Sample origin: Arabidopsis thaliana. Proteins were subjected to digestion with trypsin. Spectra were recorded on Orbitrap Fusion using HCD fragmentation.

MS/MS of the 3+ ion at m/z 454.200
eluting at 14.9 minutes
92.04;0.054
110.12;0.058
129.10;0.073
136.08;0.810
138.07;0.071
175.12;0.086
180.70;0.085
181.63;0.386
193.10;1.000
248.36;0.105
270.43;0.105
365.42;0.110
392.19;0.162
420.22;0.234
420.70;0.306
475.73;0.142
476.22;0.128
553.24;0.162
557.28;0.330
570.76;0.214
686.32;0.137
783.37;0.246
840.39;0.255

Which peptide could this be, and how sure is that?
GYDGQGPEHSSAR
ID confidence: 99%

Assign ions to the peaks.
{"136.08": "Imm-Y", "175.12": "y1", "193.10": "a2", "392.19": "y7 2+", "420.22": "y4", "420.70": "y8 2+", "475.73": "y9-H2O 2+", "476.22": "y9-NH3 2+", "557.28": "y5", "570.76": "y11 2+", "686.32": "y6", "783.37": "y7", "840.39": "y8"}